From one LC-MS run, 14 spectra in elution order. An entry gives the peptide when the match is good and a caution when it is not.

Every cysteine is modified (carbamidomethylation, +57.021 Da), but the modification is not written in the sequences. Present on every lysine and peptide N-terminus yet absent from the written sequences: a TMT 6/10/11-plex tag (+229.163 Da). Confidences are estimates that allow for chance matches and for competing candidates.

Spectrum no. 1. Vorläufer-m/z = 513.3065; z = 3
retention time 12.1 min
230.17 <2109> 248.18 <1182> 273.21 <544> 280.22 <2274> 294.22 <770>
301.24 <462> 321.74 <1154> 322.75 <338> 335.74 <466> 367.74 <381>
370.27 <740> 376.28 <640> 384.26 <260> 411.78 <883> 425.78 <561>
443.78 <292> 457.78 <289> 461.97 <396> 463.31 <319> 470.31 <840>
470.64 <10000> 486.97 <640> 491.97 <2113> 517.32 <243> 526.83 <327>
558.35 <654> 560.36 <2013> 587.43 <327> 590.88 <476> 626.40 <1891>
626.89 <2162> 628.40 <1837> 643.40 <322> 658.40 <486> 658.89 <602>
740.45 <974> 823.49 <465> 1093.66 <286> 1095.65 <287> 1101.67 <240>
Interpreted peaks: 376.28 -> y1; 463.31 -> y2; 560.36 -> y3; 587.43 -> b1; 294.22 -> b1^2+; 367.74 -> b2^2+; 643.40 -> y4-CH4SO; 740.45 -> y5-CH4SO; 491.97 -> parent-CH4SO^3+; 230.17 -> whole tag
Top candidate: KM[Oxidation]PM[Oxidation]PSK
Confidence: high, 90%

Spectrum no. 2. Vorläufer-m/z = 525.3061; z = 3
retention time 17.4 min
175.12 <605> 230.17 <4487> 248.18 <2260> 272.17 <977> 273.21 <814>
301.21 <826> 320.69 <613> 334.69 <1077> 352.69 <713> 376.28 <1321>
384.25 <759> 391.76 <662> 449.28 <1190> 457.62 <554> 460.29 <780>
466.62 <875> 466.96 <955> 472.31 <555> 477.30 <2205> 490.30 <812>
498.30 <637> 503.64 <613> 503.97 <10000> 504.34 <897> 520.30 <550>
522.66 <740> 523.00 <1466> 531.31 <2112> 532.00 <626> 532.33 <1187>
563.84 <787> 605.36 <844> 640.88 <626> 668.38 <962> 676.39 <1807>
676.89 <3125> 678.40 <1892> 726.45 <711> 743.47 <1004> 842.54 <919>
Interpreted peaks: 175.12 -> y1; 272.17 -> y2; 743.47 -> y4; 842.54 -> y5; 490.30 -> y6^2+; 563.84 -> y7^2+; 301.21 -> b1; 726.45 -> y4-NH3; 384.25 -> b2-CH4SO; 531.31 -> b3-CH4SO; 668.38 -> b4-CH4SO; 273.21 -> a1; 503.97 -> parent-CH4SO^3+; 230.17 -> whole tag
Top candidate: AM[Oxidation]FHVNKPR
Confidence: high, 90%

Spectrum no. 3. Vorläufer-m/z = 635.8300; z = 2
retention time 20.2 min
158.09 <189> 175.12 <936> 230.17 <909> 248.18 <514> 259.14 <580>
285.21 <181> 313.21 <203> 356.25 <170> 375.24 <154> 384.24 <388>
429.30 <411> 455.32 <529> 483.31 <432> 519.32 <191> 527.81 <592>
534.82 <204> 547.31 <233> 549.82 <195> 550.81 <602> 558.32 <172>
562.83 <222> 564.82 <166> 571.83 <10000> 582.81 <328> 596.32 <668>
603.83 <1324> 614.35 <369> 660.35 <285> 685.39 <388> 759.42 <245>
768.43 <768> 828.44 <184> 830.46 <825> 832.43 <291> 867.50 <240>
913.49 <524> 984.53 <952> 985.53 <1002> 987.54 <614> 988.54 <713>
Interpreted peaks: 175.12 -> y1; 375.24 -> y3; 547.31 -> b3; 158.09 -> y1-NH3; 259.14 -> y2-NH3; 660.35 -> y6-CH4SO; 759.42 -> y7-CH4SO; 830.46 -> y8-CH4SO; 384.24 -> b2-CH4SO; 483.31 -> b3-CH4SO; 832.43 -> b6-CH4SO; 519.32 -> a3; 603.83 -> parent-CH4SO^2+; 230.17 -> whole tag
Top candidate: M[Oxidation]AVM[Oxidation]AMVTR
Confidence: moderate, 65%
Runners-up: M[Oxidation]AVMAM[Oxidation]VTR - very low, 25%
These differ only in where the modification sits.

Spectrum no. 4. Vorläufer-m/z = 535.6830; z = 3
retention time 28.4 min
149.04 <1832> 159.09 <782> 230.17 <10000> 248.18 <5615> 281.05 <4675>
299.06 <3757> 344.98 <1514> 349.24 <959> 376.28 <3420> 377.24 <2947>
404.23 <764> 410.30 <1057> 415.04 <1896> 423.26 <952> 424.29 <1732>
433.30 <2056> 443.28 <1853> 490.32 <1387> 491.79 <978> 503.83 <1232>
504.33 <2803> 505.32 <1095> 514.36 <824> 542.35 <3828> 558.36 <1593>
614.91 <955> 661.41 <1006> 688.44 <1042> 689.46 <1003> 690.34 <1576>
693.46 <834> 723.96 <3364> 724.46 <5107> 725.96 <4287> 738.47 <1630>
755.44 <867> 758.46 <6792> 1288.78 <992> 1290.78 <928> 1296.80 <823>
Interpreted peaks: 376.28 -> y1; 505.32 -> y2; 661.41 -> y4; 758.46 -> y5; 558.36 -> y6^2+; 614.91 -> y7^2+; 377.24 -> b1; 490.32 -> b2; 424.29 -> b3^2+; 542.35 -> b6-NH3^2+; 349.24 -> a1; 230.17 -> whole tag
Top candidate: FIKPGVEK
Confidence: very high, 99%

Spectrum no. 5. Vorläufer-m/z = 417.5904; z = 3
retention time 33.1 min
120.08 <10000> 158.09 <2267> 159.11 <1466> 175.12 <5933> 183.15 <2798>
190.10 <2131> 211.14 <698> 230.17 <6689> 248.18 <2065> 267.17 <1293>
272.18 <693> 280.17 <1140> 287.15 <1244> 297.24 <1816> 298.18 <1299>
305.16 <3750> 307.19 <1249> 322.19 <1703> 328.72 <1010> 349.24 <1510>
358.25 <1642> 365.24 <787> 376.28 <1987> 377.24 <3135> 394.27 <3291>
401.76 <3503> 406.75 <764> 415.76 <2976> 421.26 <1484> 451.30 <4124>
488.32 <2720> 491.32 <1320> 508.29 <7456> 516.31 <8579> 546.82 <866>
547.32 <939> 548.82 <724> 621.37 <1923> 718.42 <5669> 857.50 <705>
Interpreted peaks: 175.12 -> y1; 322.19 -> y2; 421.26 -> y3; 508.29 -> y4; 621.37 -> y5; 718.42 -> y6; 377.24 -> b1; 267.17 -> b2^2+; 415.76 -> b5^2+; 158.09 -> y1-NH3; 305.16 -> y2-NH3; 857.50 -> y7-NH3; 516.31 -> b2-NH3; 307.19 -> b3-NH3^2+; 406.75 -> b5-H2O^2+; 349.24 -> a1; 183.15 -> int. PI-CO; 211.14 -> int. PI; 280.17 -> int. PIS-H2O; 298.18 -> int. PIS; 120.08 -> F immonium; 230.17 -> whole tag
Top candidate: FRPISVFR
Confidence: very high, 99%

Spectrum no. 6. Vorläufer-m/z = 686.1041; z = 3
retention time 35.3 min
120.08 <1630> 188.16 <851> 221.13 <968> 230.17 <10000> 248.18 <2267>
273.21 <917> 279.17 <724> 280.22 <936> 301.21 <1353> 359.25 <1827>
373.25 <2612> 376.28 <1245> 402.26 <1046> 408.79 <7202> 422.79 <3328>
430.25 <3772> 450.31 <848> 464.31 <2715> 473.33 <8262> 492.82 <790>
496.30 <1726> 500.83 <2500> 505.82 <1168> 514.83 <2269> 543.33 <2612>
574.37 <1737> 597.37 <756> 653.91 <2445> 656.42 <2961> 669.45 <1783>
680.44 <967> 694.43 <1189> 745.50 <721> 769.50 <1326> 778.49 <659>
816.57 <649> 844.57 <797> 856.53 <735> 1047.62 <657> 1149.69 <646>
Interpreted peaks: 376.28 -> y1; 473.33 -> y2; 669.45 -> y4; 301.21 -> b1; 430.25 -> b2; 543.33 -> b3; 656.42 -> b4; 769.50 -> b5; 856.53 -> b6; 694.43 -> b9^2+; 273.21 -> a1; 402.26 -> a2; 680.44 -> parent-NH3^3+; 230.17 -> whole tag
Top candidate: AEILLSSSKPVPK
Confidence: very high, 99%

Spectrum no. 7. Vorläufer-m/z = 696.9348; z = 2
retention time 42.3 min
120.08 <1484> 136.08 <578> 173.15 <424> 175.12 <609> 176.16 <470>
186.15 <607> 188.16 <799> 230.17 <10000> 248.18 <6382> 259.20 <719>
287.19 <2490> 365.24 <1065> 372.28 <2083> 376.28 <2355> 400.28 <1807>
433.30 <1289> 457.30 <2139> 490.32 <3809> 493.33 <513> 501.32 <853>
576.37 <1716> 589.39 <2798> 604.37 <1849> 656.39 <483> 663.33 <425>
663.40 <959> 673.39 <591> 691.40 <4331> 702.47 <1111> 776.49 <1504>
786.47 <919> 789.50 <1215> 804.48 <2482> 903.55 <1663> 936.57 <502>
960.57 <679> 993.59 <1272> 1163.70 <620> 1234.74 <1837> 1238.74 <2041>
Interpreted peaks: 376.28 -> y1; 433.30 -> y2; 490.32 -> y3; 589.39 -> y4; 702.47 -> y5; 789.50 -> y6; 936.57 -> y7; 993.59 -> y8; 287.19 -> b1; 400.28 -> b2; 457.30 -> b3; 604.37 -> b4; 691.40 -> b5; 804.48 -> b6; 903.55 -> b7; 960.57 -> b8; 673.39 -> b5-H2O; 786.47 -> b6-H2O; 259.20 -> a1; 372.28 -> a2; 576.37 -> a4; 663.40 -> a5; 776.49 -> a6; 120.08 -> F immonium; 230.17 -> whole tag
Top candidate: GLGFSIVGGK
Confidence: very high, 99%

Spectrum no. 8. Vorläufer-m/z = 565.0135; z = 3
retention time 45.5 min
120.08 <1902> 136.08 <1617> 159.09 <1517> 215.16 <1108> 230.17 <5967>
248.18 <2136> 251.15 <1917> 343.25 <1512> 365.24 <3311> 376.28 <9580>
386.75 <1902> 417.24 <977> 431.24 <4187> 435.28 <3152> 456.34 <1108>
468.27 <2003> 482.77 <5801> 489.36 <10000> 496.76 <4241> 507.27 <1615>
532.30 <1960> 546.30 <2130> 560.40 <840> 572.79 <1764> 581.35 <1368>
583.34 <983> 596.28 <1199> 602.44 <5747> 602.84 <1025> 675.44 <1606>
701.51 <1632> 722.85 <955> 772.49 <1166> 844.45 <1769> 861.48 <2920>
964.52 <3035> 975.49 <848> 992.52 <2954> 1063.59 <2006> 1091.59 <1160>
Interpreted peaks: 376.28 -> y1; 489.36 -> y2; 602.44 -> y3; 701.51 -> y4; 251.15 -> b2^2+; 861.48 -> b6; 431.24 -> b6^2+; 992.52 -> b7; 496.76 -> b7^2+; 1091.59 -> b8; 546.30 -> b8^2+; 602.84 -> b9^2+; 583.34 -> b3-NH3; 844.45 -> b6-NH3; 975.49 -> b7-NH3; 964.52 -> a7; 1063.59 -> a8; 120.08 -> F immonium; 230.17 -> whole tag
Top candidate: RDVFGGMVLLK
Confidence: very high, 99%

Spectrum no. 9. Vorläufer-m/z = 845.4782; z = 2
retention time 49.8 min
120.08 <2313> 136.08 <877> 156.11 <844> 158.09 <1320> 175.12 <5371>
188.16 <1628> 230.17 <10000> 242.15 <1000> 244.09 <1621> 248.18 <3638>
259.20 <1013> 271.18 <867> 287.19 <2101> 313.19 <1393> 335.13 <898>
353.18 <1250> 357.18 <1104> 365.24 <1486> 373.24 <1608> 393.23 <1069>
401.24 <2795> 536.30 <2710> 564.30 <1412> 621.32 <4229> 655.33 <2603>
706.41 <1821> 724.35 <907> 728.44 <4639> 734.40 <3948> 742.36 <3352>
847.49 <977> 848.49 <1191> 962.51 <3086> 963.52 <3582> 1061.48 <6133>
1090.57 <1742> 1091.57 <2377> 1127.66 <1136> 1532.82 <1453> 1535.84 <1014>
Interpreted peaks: 175.12 -> y1; 728.44 -> y6; 287.19 -> b1; 401.24 -> b2; 564.30 -> b3; 621.32 -> b4; 734.40 -> b5; 847.49 -> b6; 962.51 -> b7; 1090.57 -> b8; 158.09 -> y1-NH3; 271.18 -> y2-NH3; 259.20 -> a1; 373.24 -> a2; 536.30 -> a3; 706.41 -> a5; 242.15 -> int. QI; 244.09 -> int. DQ; 313.19 -> int. IQA; 335.13 -> int. NYG; 357.18 -> int. LDQ; 136.08 -> Y immonium; 230.17 -> whole tag; 963.52 -> b7 isotope
Top candidate: GNYGLLDQIQALR
Confidence: very high, 99%

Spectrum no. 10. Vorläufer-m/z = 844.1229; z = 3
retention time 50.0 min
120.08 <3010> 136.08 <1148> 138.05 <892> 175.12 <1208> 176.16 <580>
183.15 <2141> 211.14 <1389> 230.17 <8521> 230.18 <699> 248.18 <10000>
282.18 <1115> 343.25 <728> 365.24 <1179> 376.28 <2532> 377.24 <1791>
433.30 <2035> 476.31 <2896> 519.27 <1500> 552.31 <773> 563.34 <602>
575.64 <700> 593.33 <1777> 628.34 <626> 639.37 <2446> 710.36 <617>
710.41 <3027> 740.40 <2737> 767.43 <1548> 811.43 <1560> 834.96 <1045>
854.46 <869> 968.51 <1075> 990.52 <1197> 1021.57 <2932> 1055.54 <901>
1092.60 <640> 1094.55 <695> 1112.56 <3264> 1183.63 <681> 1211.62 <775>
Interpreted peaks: 376.28 -> y1; 433.30 -> y2; 593.33 -> y3; 740.40 -> y4; 811.43 -> y5; 1021.57 -> y7; 1092.60 -> y8; 377.24 -> b1; 476.31 -> b2; 639.37 -> b3; 710.41 -> b4; 767.43 -> b5; 854.46 -> b6; 968.51 -> b7; 1055.54 -> b8; 1112.56 -> b9; 1211.62 -> b10; 1094.55 -> b9-H2O; 1183.63 -> a10; 183.15 -> int. PL-CO; 211.14 -> int. PL; 282.18 -> int. APL; 120.08 -> F immonium; 136.08 -> Y immonium; 230.17 -> whole tag
Top candidate: FVYAGSNSGVVQAPLAFCGK
Confidence: very high, 99%

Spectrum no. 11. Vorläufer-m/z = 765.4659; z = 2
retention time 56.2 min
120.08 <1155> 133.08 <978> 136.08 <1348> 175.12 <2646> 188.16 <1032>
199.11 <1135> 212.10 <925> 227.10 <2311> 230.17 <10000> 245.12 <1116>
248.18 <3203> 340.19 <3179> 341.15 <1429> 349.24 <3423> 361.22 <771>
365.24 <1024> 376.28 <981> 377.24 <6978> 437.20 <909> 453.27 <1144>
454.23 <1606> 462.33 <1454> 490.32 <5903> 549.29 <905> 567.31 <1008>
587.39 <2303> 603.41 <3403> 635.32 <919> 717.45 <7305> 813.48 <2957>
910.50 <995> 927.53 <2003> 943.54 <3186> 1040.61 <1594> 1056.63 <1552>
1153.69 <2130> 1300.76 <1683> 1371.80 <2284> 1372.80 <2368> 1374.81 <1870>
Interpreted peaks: 175.12 -> y1; 361.22 -> y3; 587.39 -> y5; 813.48 -> y7; 927.53 -> y8; 1040.61 -> y9; 1153.69 -> y10; 377.24 -> b1; 490.32 -> b2; 603.41 -> b3; 717.45 -> b4; 943.54 -> b6; 1056.63 -> b7; 245.12 -> y2-NH3; 910.50 -> y8-NH3; 349.24 -> a1; 462.33 -> a2; 199.11 -> int. PE-CO; 212.10 -> int. NP; 227.10 -> int. PE; 340.19 -> int. PEL; 341.15 -> int. NPE; 453.27 -> int. PELI; 454.23 -> int. INPE; 120.08 -> F immonium; 230.17 -> whole tag
Top candidate: FLINPELIVSR
Confidence: very high, 99%

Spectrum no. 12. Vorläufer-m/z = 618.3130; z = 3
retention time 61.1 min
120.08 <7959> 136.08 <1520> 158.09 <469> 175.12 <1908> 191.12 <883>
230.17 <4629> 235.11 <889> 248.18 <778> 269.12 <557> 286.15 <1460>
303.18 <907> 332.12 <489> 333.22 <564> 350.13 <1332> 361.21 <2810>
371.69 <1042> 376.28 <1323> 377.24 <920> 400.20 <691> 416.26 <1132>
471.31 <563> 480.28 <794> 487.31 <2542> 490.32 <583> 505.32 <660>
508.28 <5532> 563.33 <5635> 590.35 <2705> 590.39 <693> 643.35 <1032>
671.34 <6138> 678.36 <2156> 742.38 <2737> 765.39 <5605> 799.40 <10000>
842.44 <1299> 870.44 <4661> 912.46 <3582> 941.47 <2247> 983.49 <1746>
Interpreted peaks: 175.12 -> y1; 303.18 -> y2; 416.26 -> y3; 563.33 -> y4; 678.36 -> y5; 765.39 -> y6; 912.46 -> y7; 983.49 -> y8; 361.21 -> b1; 508.28 -> b2; 671.34 -> b3; 742.38 -> b4; 799.40 -> b5; 870.44 -> b6; 941.47 -> b7; 158.09 -> y1-NH3; 286.15 -> y2-NH3; 333.22 -> a1; 480.28 -> a2; 643.35 -> a3; 842.44 -> a6; 235.11 -> int. YA; 332.12 -> int. FSD-H2O; 350.13 -> int. FSD; 120.08 -> F immonium; 136.08 -> Y immonium; 230.17 -> whole tag
Top candidate: MFYAGAAFSDFLQR
Confidence: very high, 99%

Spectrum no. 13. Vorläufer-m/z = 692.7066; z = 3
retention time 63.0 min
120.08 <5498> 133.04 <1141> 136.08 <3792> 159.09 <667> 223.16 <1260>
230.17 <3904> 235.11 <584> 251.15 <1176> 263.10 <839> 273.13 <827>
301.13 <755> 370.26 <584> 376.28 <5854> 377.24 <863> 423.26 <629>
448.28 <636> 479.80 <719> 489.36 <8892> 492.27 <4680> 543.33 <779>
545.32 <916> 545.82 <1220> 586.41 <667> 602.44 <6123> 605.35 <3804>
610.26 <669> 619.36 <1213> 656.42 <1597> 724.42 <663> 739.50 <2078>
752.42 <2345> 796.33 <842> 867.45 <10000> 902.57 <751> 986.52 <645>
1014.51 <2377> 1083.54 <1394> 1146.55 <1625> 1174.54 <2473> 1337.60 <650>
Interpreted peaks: 376.28 -> y1; 489.36 -> y2; 602.44 -> y3; 739.50 -> y4; 370.26 -> y4^2+; 902.57 -> y5; 377.24 -> b1; 492.27 -> b2; 605.35 -> b3; 752.42 -> b4; 867.45 -> b5; 1014.51 -> b6; 1174.54 -> b7; 1337.60 -> b8; 724.42 -> a4; 986.52 -> a6; 1146.55 -> a7; 223.16 -> int. HL-CO; 235.11 -> int. FD-CO; 251.15 -> int. HL; 263.10 -> int. FD; 273.13 -> int. YH-CO; 301.13 -> int. YH; 120.08 -> F immonium; 133.04 -> C(cam) immonium; 136.08 -> Y immonium; 230.17 -> whole tag
Top candidate: FDLFDFCYHLLK
Confidence: very high, 99%

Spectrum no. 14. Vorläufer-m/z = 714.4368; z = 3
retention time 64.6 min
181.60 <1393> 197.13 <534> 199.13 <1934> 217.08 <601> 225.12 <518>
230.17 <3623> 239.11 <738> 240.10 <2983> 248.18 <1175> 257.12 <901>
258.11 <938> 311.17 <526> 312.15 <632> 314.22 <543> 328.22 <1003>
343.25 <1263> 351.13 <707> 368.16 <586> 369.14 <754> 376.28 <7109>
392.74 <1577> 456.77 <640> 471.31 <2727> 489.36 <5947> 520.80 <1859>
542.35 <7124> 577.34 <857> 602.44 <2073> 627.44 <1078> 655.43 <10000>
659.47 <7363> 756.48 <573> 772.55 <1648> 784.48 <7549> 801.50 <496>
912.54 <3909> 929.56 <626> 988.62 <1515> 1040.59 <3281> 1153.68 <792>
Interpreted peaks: 376.28 -> y1; 489.36 -> y2; 602.44 -> y3; 659.47 -> y4; 772.55 -> y5; 988.62 -> y7; 343.25 -> b1; 471.31 -> b2; 542.35 -> b3; 655.43 -> b4; 784.48 -> b5; 912.54 -> b6; 1040.59 -> b7; 1153.68 -> b8; 627.44 -> a4; 756.48 -> a5; 217.08 -> int. SE; 240.10 -> int. EQ-H2O; 257.12 -> int. QQ; 258.11 -> int. EQ; 230.17 -> whole tag
Top candidate: LQAIEQQLSELGLLK
Confidence: very high, 99%

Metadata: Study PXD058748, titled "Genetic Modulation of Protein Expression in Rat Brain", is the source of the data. Sample organism: Rattus norvegicus. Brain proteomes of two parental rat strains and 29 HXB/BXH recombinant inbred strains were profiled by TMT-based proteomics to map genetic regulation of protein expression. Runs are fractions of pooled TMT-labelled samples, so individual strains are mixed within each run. Recorded for this sample: material: whole brain. Digestion enzyme: trypsin. Precursors were fragmented using HCD; instrument: Orbitrap Fusion.